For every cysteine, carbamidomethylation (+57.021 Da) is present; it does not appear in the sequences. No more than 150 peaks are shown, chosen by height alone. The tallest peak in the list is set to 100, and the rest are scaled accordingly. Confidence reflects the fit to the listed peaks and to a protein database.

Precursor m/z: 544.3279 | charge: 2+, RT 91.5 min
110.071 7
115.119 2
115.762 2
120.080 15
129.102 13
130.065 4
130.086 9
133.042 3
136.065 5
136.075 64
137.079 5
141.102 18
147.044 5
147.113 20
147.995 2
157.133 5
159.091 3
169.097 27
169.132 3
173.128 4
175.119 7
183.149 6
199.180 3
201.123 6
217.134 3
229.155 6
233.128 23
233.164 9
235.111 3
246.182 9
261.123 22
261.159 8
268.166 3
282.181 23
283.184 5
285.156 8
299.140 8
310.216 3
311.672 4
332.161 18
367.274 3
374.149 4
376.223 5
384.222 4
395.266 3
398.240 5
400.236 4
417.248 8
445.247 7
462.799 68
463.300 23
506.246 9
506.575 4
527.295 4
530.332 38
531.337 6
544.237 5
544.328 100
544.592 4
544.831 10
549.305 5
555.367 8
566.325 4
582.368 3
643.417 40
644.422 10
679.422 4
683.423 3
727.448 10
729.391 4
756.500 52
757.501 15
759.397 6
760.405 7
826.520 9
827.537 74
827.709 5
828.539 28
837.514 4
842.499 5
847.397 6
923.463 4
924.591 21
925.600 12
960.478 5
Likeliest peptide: YPALIGNLVK
Confidence: 0.99
Modified residues: none | Elemental formula: C52H86N12O13 | Calculated monoisotopic mass: 1086.6437 Da | Intensity explained: 76% | Protein match: Large ribosomal subunit protein bL20m (MRPL20, Q9BYC9) | Position in protein: 83-92 | Species: Homo sapiens | Precursor neutral mass: 1086.641 Da | Order not fixed by the main ion series: G6-N7
Peak identities: 129.102 y1-H2O, 130.086 y1-NH3, 136.075 Y immonium, 137.079 Y immonium iso1, 141.102 int(PA-CO), 147.113 y1, 169.097 int(PA), 229.155 y2-NH3, 233.128 a2, 246.182 y2, 261.123 b2, 282.181 int(PAL), 283.184 int(PAL) iso1, 285.156 int(IGN), 332.161 b3, 384.222 int(GNLV), 395.266 int(PALI), 398.240 int(LIGN), 417.248 a4, 445.247 b4, 462.799 y9++, 463.300 y9++ iso1, 530.332 y5, 531.337 y5 iso1, 544.328 p++, 544.831 p++ iso1, 643.417 y6, 644.422 y6 iso1, 729.391 b7, 756.500 y7, 757.501 y7 iso1, 827.537 y8, 828.539 y8 iso1, 924.591 y9, 925.600 y9 iso1

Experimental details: Biological source: Homo sapiens. Experimental condition: material: retinal pigment epithelium, organelle-enriched fraction; clinical group: early AMD (Minnesota Grading System stage 2). For digestion, trypsin was used. Mass spectrometer: Orbitrap Fusion Lumos.